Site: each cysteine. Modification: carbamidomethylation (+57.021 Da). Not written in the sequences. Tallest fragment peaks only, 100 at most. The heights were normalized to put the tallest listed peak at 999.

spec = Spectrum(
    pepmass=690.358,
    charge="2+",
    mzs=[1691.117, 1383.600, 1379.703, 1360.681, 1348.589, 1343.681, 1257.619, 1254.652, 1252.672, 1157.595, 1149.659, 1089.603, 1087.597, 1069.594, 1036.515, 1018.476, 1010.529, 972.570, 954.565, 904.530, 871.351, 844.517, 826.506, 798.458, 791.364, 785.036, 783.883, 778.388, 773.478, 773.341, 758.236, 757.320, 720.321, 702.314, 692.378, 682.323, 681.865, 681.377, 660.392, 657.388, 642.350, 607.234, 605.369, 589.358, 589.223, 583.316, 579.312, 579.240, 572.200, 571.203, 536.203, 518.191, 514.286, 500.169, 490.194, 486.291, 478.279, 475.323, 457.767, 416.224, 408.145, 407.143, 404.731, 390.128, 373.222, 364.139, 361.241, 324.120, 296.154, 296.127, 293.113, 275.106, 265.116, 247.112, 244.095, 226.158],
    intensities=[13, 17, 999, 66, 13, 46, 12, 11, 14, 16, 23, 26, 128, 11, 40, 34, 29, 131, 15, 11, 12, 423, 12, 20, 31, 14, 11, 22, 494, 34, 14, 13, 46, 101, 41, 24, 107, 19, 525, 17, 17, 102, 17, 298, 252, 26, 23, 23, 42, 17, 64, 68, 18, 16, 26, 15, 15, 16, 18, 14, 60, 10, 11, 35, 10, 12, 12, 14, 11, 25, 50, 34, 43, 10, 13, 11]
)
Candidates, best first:
1. EYDQALADLK(hib)K	0.90
Modifications: hydroxyisobutyrylation on K10; Chemical formula: C61H98N14O22; Calculated mass: 1378.6980 Da; Bond coverage: 7 of 10; Source protein: Peptidyl-prolyl cis-trans isomerase D (Ppid, Q9CR16); Location: 322-332; Taxon: Mus musculus; Order not shown by the fragments: E1-Y2, D8-L9, K10-K11
Labelled peaks:
m/z 244.095: int DQ
m/z 265.116: a2
m/z 275.106: b2-H2O
m/z 293.113: b2
m/z 361.241: y2
m/z 390.128: b3-H2O
m/z 408.145: b3
m/z 478.279: y8-NH3++
m/z 514.286: int ADLK(hib)
m/z 518.191: b4-H2O
m/z 536.203: b4
m/z 579.240: a5
m/z 589.223: b5-H2O
m/z 589.358: y4
m/z 607.234: b5
m/z 660.392: y5
m/z 702.314: b6-H2O
m/z 720.321: b6
m/z 773.341: b7-H2O
m/z 773.478: y6
m/z 791.364: b7
m/z 826.506: y7-H2O
m/z 844.517: y7
m/z 954.565: y8-H2O
m/z 972.570: y8
m/z 1069.594: y9-H2O
m/z 1087.597: y9
m/z 1379.703: precursor

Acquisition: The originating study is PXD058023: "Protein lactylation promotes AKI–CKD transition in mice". The sample was taken from Mus musculus. The study asks whether protein lactylation drives the transition from acute kidney injury to chronic kidney disease in mice. Severe and moderate ischemic AKI models (35 or 25 min bilateral renal ischemia) were compared, and the lactylome of kidney tissue was profiled over time after injury. Recorded for this sample: material: kidney. Peptides were produced with trypsin as the protease. The spectra were recorded on timsTOF Pro. Multiply charged fragments may be listed at their singly charged m/z, since the data were charge-deconvoluted.